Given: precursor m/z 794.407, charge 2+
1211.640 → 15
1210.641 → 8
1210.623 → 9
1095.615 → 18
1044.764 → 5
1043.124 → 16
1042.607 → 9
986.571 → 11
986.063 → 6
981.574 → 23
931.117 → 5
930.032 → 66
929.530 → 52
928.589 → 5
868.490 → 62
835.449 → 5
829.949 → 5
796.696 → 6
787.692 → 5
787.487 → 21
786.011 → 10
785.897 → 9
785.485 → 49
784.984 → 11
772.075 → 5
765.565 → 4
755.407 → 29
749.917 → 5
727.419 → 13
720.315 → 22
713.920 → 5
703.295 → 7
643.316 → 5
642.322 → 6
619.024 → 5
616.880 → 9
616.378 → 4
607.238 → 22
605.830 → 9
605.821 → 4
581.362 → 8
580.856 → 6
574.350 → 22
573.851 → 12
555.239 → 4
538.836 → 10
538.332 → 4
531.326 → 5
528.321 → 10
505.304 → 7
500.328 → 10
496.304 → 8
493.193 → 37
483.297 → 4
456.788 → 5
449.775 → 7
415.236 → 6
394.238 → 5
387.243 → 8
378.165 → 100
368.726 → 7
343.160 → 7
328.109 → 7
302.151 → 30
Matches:
1) REIENLILNDPDF (prob. 99%)
Molecular formula: C70H110N18O24; Theoretical neutral mass: 1586.7940 Da; Explained intensity: 39%; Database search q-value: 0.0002; Observed mass: 1586.799 Da; Residues the ladder does not order: R1-N5, P11-F13
Peaks accounted for: 378.165 = y3, 493.193 = y4, 607.238 = y5, 720.315 = y6, 642.322 = b5, 755.407 = b6, 868.490 = b7, 981.574 = b8, 1095.615 = b9, 1210.641 = b10, 605.821 = b10++, 703.295 = y6-NH3, 785.897 = p-NH3++, 343.160 = int LND

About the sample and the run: Species of origin: Mus musculus. Sample conditions: material: kidney; extract: endogenous peptide extract. The peptides went into the measurement without being digested by a protease. Spectra were acquired on timsTOF HT.